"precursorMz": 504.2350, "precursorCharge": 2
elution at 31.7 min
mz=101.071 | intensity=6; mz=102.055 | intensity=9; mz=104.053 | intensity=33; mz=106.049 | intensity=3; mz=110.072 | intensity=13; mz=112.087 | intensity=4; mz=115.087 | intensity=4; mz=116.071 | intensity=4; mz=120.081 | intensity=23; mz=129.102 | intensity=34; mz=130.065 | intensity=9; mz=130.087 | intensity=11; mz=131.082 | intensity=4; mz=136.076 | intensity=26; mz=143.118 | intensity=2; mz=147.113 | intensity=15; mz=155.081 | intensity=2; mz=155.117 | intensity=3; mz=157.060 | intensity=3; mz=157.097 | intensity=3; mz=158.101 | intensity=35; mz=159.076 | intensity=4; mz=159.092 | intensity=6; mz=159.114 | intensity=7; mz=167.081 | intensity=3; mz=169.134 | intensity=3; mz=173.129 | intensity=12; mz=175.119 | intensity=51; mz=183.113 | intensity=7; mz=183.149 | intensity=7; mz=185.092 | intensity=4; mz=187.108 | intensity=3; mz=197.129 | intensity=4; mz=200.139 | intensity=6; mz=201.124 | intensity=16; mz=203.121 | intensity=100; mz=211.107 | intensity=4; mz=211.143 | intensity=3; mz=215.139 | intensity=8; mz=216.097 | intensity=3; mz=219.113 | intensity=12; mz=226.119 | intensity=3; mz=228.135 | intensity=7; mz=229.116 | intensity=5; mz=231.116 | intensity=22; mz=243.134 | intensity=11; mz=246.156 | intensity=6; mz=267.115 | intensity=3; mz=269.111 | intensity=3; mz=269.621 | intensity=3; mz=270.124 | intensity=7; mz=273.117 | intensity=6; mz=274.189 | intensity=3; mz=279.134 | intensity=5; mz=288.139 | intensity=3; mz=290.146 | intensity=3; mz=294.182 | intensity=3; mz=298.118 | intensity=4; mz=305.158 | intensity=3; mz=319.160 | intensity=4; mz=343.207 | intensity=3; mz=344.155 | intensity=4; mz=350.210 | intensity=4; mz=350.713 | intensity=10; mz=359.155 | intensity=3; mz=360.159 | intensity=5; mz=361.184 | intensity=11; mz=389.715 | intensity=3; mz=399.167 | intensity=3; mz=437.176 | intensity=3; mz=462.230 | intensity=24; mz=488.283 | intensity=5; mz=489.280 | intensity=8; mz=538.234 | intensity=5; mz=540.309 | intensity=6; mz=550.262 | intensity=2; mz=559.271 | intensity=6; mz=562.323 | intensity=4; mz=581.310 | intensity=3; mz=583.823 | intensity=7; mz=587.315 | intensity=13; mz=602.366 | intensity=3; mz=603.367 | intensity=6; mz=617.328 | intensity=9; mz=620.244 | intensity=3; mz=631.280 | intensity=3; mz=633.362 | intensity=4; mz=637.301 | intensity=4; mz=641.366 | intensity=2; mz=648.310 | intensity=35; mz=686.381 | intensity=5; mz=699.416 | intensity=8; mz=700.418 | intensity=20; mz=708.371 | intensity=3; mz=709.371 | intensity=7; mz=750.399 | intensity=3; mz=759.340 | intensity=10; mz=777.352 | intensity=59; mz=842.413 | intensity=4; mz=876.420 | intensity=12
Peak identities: y1 +R 175.119, y2 +D 290.146, y3 +A 361.184, y4 +T 462.230, y5 +W 648.310, y6 +E 777.352, y7 +V 876.420, b2 +MV 231.116, b3 +E 360.159, y2-NH3 273.117, y3-NH3 344.155, y5-NH3 631.280, y6-H2O 759.340, a2 203.121, VE-CO internal 201.124, VE-H2O internal 211.107, VE internal 229.116, E immonium 102.055, M immonium 104.053, R-NH3 immonium 112.087, W immonium 159.092
Call: MVEWTADR 0.99
Mods: none | Formula: C43H66N12O14S | Theoretical neutral mass: 1006.4542 Da | Intensity explained: 45% | Source protein: Carnosine dipeptidase 2, isoform A (Cndp2, Q8MT58) | Position in protein: 48-55 | Taxon: Drosophila melanogaster | Measured neutral mass: 1006.455 Da

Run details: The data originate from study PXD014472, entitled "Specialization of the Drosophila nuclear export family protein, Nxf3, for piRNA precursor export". The sample analysed here came from Drosophila melanogaster. Ovaries from about 100 w1118 flies lysed in RIPA buffer, Nxf3 immunoprecipitated with an antibody on protein A/G magnetic beads, trypsin-digested on beads, analysed on a Q Exactive HF and searched with SequestHT in Proteome Discoverer 2.2. The sample: strain: w1118; material: ovary; genotype: wild type (control); time: 3-5 days old; treatment: Nxf3 immunoprecipitation; extract: anti-Nxf3 immunoprecipitate, on-bead trypsin digest. For digestion, trypsin was used. Note that the data were acquired on Q Exactive HF with HCD fragmentation.